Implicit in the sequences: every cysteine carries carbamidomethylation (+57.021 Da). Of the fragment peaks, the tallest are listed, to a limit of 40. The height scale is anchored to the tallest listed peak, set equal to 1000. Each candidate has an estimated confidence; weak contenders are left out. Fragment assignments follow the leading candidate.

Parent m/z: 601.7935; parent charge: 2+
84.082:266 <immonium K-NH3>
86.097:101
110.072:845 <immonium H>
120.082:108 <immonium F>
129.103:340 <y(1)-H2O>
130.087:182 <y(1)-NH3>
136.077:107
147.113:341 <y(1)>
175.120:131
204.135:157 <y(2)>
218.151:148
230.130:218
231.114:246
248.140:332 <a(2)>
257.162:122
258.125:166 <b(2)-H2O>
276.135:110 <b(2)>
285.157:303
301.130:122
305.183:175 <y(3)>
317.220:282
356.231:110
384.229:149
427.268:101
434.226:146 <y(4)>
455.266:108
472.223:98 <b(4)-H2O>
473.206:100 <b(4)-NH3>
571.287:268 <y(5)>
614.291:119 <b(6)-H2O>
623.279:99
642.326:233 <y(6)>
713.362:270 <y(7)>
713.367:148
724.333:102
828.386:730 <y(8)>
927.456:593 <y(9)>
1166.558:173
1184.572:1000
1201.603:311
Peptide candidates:
- QFVDAAHETGK (99%)
PTMs: none | Formula: C52H79N15O18 | Monoisotopic mass: 1201.5728 Da | Error: -0.3 ppm | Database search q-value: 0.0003 | Order not shown by the fragments: Q1-F2

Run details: Taxon: Enterobacter cloacae. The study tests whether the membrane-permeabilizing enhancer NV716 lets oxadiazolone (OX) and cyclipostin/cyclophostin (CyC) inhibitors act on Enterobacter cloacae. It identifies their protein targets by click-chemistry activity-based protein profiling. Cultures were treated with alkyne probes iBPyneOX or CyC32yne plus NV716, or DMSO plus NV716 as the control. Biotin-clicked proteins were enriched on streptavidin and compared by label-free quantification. The sample: strain: ATCC 23355; material: cell lysate; extract: streptavidin enrichment of click-labelled proteins. Digestion of the proteins employed trypsin. MS used: Q Exactive Plus. Where isotope peaks gave a fragment's charge, it was converted to its singly charged m/z.